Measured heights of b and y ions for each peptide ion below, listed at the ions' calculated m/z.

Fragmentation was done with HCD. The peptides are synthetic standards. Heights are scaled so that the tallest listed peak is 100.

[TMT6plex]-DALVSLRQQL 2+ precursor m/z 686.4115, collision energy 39
132.102 3 y1
260.160 3 y2
345.197 100 b1
416.234 42 b2
492.806 33 b7++
529.318 61 b3
544.320 7 y4
556.835 8 b8++
620.864 11 b9++
628.387 54 b4
657.404 6 y5
715.419 44 b5
744.436 17 y6
828.503 10 b6
843.505 18 y7
956.589 12 y8
984.604 2 b7
1027.626 42 y9

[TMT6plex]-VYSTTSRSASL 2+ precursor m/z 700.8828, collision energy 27
219.134 21 y2
329.239 100 b1
492.302 27 b2
512.785 34 b7++
556.301 19 b8++
579.334 18 b3
591.819 29 b9++
620.336 9 y6
635.335 44 b10++
680.382 25 b4
721.384 11 y7
781.429 10 b5
822.432 10 y8
909.464 17 y9
1072.527 57 y10

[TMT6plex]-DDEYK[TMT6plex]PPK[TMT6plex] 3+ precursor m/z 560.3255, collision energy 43
237.168 1 y2++
285.694 3 y3++
345.197 23 b1
376.276 72 y1
460.224 49 b2
464.323 9 y4++
473.328 46 y2
545.855 8 y5++
555.298 28 b5++
570.381 100 y3
589.267 33 b3
603.824 5 b6++
610.376 11 y6++
667.890 8 y7++
752.330 15 b4
1109.588 2 b5

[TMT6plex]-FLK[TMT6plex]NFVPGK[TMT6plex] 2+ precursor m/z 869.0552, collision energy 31
376.276 8 y1
377.239 8 b1
433.297 2 y2
490.323 6 b2
530.350 100 y3
554.850 6 b5++
604.384 15 b6++
624.397 5 y7++
629.418 11 y4
680.939 9 y8++
776.487 5 y5
847.581 11 b3
890.530 10 y6
961.624 10 b4
1108.692 26 b5
1207.760 67 b6
1247.788 6 y7
1360.872 4 y8
1361.835 4 b8

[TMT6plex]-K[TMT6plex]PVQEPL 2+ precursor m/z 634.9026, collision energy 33
132.102 3 y1
229.155 40 y2
358.197 2 y3
456.308 21 b4++
520.829 100 b5++
569.355 16 b6++
587.428 23 b1
682.377 6 y6
783.549 3 b3
911.608 7 b4
1040.651 15 b5

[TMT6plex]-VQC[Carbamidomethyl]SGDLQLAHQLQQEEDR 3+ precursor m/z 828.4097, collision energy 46
175.119 41 y1
290.146 14 y2
329.239 30 b1
419.188 8 y3
457.297 35 b2
548.231 3 y4
617.328 19 b3
676.290 3 y5
704.360 10 b4
761.381 9 b5
804.410 5 y13++
876.408 100 b6
917.432 14 y7
989.492 14 b7
1045.491 7 y8
1117.551 15 b8
1182.550 4 y9
1230.635 3 b9
1253.587 3 y10

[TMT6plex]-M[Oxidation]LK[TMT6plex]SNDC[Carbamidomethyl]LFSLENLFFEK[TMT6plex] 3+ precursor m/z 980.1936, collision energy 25
376.276 27 y1
377.206 3 b1
424.277 3 b3++
490.290 2 b2
505.318 23 y2
524.815 3 b5++
582.328 55 b6++
652.387 51 y3
662.344 7 b7++
678.374 1 y9++
718.886 28 b8++
751.908 2 y10++
792.420 47 b9++
799.455 78 y4
835.936 31 b10++
892.478 36 b11++
912.539 21 y5
956.999 58 b12++
1014.021 48 b13++
1026.582 37 y6
1070.563 100 b14++
1144.097 47 b15++
1155.625 33 y7
1163.649 3 b6
1217.631 19 b16++
1225.146 2 y16++
1268.709 12 y8
1281.688 6 y17++
1282.152 21 b17++
1323.680 2 b7
1355.741 22 y9
1436.764 3 b8
1502.809 9 y10
1615.893 2 y11
1775.924 9 y12

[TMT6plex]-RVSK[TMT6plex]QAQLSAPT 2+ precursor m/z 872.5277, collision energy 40
217.118 77 y2
288.155 4 y3
386.271 14 b1
485.340 2 b2
564.866 24 b6++
572.372 3 b3
628.896 100 b7++
685.438 34 b8++
728.954 40 b9++
764.472 7 b10++
812.999 1 b11++
929.630 2 b4
1057.688 2 b5
1128.725 3 b6
1256.784 6 b7
1369.868 1 b8
1456.900 3 b9
1527.937 2 b10

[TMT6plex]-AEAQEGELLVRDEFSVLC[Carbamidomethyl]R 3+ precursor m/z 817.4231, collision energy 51
175.119 85 y1
301.207 57 b1
335.150 18 y2
430.250 100 b2
448.234 11 y3
501.287 67 b3
547.302 6 y4
629.346 58 b4
634.334 10 y5
697.366 2 y11++
758.388 29 b5
770.912 4 b12++
781.403 11 y6
815.410 34 b6
835.433 3 b13++
910.445 13 y7
911.462 6 y15++
944.452 45 b7
1025.472 6 y8
1057.536 9 b8
1058.560 4 b17++
1170.620 3 b9
1269.689 1 b10

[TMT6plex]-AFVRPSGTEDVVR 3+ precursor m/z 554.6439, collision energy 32
175.119 29 y1
274.187 2 y2
301.207 5 b1
352.226 23 b4++
373.256 34 y3
448.276 13 b2
480.243 6 y9++
488.283 6 y4
523.303 3 b8++
547.344 8 b3
587.825 7 b9++
607.828 1 y11++
617.325 3 y5
645.338 100 b10++
681.362 6 y12++
694.872 31 b11++
703.445 1 b4
718.373 3 y6
744.406 22 b12++
775.394 7 y7
862.427 7 y8
959.479 23 y9
1289.669 2 b10
1388.737 2 b11

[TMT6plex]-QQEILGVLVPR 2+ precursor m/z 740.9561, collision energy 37
175.119 34 y1
272.172 97 y2
358.229 89 b1
371.240 19 y3
484.324 18 y4
486.287 37 b2
583.393 8 y5
615.330 82 b3
640.414 38 y6
728.414 68 b4
753.498 39 y7
841.498 41 b5
866.582 45 y8
898.520 100 b6
995.625 32 y9
997.588 87 b7
1110.672 56 b8
1123.683 58 y10
1209.740 24 b9